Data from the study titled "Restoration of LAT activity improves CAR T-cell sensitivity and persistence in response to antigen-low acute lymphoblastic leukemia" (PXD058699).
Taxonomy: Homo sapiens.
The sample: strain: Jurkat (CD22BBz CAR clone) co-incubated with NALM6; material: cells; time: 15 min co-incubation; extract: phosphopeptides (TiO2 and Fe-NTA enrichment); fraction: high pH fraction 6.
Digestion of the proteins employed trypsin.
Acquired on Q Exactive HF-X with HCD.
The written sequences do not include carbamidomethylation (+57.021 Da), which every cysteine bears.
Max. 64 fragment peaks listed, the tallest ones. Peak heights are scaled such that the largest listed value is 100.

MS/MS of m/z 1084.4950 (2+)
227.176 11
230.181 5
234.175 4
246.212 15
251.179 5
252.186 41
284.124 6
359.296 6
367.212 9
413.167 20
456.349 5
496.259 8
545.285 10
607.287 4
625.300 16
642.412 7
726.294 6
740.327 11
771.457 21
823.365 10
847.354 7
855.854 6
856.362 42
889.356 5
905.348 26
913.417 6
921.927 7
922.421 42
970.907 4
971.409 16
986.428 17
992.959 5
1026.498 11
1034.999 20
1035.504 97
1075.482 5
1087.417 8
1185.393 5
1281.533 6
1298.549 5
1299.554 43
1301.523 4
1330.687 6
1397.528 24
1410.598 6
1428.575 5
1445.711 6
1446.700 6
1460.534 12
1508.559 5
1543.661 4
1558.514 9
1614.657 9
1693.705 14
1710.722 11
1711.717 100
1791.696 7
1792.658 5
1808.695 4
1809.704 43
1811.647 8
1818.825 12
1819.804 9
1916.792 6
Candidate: LLK(+4.03)PGEEPSEYT(+79.97)DEEDTK(+4.03), 0.85 / LLK(+4.03)PGEEPS(+79.97)EYTDEEDTK(+4.03), 0.10
The site of the modification is ambiguous.
Calculated monoisotopic mass: 2166.9697 Da; Error: +2.6 ppm; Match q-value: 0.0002; Protein: Membrane-associated progesterone receptor component 2 (PGRMC2, O15173); Protein positions: 200-217; Taxon: Homo sapiens; Stretches of unproven order: G5-E6, P8-T12, T17-K18
Explained peaks for the first candidate:
227.176 11 b2+
230.181 5 int. K(+4.03)P
234.175 4 y2-H2O+
246.212 15 int. LK(+4.03)
251.179 5 none
252.186 41 y2+
284.124 6 int. PGE
359.296 6 b3+
367.212 9 y3+
413.167 20 int. PGEE
456.349 5 b4+
496.259 8 y4+
545.285 10 none
607.287 4 y5-H2O+
625.300 16 y5+
642.412 7 b6+
726.294 6 none
740.327 11 y6+
771.457 21 b7+
823.365 10 y7-H3PO4+
847.354 7 none
855.854 6 none
856.362 42 y15-H3PO4++
889.356 5 none
905.348 26 y15++
913.417 6 none
921.927 7 none
922.421 42 y16-H3PO4++
970.907 4 none
971.409 16 y16++
986.428 17 y8-H3PO4+
992.959 5 none
1026.498 11 none
1034.999 20 none
1035.504 97 prec-H3PO4++
1075.482 5 prec-H2O++
1087.417 8 none
1185.393 5 none
1281.533 6 none
1298.549 5 none
1299.554 43 y11-H3PO4+
1301.523 4 none
1330.687 6 b12-H3PO4+
1397.528 24 y11+
1410.598 6 none
1428.575 5 none
1445.711 6 b13-H3PO4+
1446.700 6 none
1460.534 12 none
1508.559 5 y12-H2O+
1543.661 4 none
1558.514 9 none
1614.657 9 y14-H3PO4+
1693.705 14 none
1710.722 11 none
1711.717 100 y15-H3PO4+
1791.696 7 y15-H2O+
1792.658 5 y15-NH3+
1808.695 4 none
1809.704 43 y15+
1811.647 8 none
1818.825 12 b16-H3PO4+
1819.804 9 none
1916.792 6 b16+